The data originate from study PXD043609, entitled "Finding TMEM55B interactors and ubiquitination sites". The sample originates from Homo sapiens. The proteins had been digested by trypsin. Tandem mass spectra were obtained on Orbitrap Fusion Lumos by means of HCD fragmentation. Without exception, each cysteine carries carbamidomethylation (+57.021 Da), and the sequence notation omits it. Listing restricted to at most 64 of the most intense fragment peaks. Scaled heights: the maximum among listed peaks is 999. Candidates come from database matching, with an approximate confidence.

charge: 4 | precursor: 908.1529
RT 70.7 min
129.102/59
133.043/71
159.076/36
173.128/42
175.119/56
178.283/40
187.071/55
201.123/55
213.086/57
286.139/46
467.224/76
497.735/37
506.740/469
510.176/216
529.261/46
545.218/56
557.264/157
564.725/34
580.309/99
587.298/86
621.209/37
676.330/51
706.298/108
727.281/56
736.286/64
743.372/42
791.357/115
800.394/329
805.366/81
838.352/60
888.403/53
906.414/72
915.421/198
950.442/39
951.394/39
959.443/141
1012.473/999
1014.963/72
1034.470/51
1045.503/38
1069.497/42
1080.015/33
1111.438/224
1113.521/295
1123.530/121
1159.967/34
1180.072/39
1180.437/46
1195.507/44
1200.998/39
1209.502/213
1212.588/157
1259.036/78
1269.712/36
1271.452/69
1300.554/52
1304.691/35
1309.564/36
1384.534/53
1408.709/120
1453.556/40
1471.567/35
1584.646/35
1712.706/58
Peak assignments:
- y(1), 175.119
- y(3), 467.224
- y(4), 580.309
- y(5), 743.372
- y(6), 800.394
- y(7), 915.421
- y(8), 1012.473
- y(8)²⁺, 506.740
- y(9), 1113.521
- y(9)²⁺, 557.264
- y(10), 1212.588
- y(12), 1408.709
- y(16)²⁺, 959.443
- y(18)²⁺, 1080.015
- y(19)²⁺, 1123.530
- y(20)²⁺, 1180.072
- b(2), 187.071
- b(3), 286.139
- b(5), 529.261
- b(6), 676.330
- b(7), 791.357
- b(8), 951.394
- b(10), 1271.452
- b(11), 1384.534
- b(12), 1471.567
- b(12)²⁺, 736.286
- b(13), 1584.646
- b(14), 1712.706
- b(19)²⁺, 1159.967
- b(20)²⁺, 1209.502
- b(21)²⁺, 1259.036
- b(22)²⁺, 1309.564
- y(8)-H2O²⁺, 497.735
- y(16)-H2O²⁺, 950.442
- y(17)-NH3²⁺, 1014.963
- b(12)-H2O, 1453.556
- b(12)-H2O²⁺, 727.281
- b(20)-NH3²⁺, 1200.998
- b(22)-H2O²⁺, 1300.554
- a(2), 159.076
- internal-LS-CO, 173.128
- internal-LS, 201.123
- internal-DP, 213.086
- internal-PCHD, 510.176
- internal-PCHDPV, 706.298
- imm. C(cam), 133.043
Suggested sequence: DAVKDFDCCCLSLQPCHDPVVTPDGYLYER
ID confidence: very high
Chemical formula: C155H233N41O52S4
Calculated mass: 3628.5731 Da
Cleavages seen: 22 of 29
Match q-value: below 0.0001
Neutral mass: 3628.582 Da